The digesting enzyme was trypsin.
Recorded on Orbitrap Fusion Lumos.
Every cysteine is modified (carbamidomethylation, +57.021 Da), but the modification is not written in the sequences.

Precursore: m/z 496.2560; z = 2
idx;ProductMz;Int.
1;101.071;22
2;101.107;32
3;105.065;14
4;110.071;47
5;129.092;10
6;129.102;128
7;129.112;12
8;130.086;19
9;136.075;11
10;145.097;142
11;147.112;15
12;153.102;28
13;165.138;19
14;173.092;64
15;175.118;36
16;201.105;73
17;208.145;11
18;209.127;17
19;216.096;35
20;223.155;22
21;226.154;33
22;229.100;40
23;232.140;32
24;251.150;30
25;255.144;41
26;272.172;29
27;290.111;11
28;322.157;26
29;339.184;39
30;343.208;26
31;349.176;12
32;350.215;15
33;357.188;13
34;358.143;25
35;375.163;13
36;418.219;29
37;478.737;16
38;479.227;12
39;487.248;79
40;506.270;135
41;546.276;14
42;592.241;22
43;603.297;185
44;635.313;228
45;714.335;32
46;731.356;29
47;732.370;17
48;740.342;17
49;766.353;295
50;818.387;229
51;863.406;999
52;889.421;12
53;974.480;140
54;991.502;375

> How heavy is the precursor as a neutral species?
Take the m/z, subtract 1.00728, multiply what remains by 2, and you get 990.497 Da.

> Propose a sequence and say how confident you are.
KPMEYAPR [near certain, 99%]

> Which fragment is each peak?
863.406 y7+, 991.502 precursor+, 766.353 y6+, 635.313 y5+, 506.270 y4+, 487.248 precursor-H2O++, 201.105 internal PM-CO, 255.144 y2-NH3+, 229.100 internal PM, 339.184 b3-H2O+, 175.118 y1+, 226.154 b2+, 101.107 a1+, 272.172 y2+, 343.208 y3+, 358.143 internal PME, 592.241 internal PMEYA, 209.127 b2-NH3+, 375.163 y6-NH3++, 129.112 immonium R, 208.145 b2-H2O+, 136.075 immonium Y